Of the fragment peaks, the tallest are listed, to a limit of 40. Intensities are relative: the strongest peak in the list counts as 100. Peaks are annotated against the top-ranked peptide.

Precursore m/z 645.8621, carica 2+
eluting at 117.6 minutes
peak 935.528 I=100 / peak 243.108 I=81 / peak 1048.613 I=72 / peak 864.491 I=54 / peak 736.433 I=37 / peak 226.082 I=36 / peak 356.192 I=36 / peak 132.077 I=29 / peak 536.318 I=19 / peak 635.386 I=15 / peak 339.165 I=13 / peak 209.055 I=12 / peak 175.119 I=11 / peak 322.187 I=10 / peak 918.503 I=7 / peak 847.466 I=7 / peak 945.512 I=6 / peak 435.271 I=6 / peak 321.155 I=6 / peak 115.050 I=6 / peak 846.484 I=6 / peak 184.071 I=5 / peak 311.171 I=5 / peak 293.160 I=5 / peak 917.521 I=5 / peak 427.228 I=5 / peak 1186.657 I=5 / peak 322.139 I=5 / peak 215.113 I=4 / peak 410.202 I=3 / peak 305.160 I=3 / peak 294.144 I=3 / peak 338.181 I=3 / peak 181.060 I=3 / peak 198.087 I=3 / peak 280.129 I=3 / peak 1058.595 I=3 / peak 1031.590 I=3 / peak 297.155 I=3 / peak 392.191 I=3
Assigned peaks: 175.119 y1; 322.187 y2; 435.271 y3; 536.318 y4; 635.386 y5; 736.433 y6; 864.491 y7; 935.528 y8; 1048.613 y9; 243.108 b2; 356.192 b3; 427.228 b4; 305.160 y2-NH3; 846.484 y7-H2O; 847.466 y7-NH3; 917.521 y8-H2O; 918.503 y8-NH3; 1031.590 y9-NH3; 226.082 b2-NH3; 338.181 b3-H2O; 339.165 b3-NH3; 410.202 b4-NH3; 215.113 a2
Candidates: {"NQLAQTVTIFR": "secure"}
Mods: none
Calculated monoisotopic mass: 1289.7092 Da
Mass error: +0.4 ppm
Intensity explained: 84%
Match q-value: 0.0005
Neutral mass: 1289.710 Da

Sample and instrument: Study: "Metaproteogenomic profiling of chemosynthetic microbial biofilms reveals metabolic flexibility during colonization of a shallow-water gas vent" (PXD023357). Experimental condition: organism: microbial mat metagenome (Epsilon- and Gammaproteobacteria); material: filamentous microbial biofilm; setting: shallow-water marine gas vent, about 3 m depth; extract: total protein, Laemmli buffer and urea, in-gel trypsin digest; method: label-free nanoLC-MS/MS, C18, Q Exactive HF, data-dependent acquisition. Digestion protease: trypsin.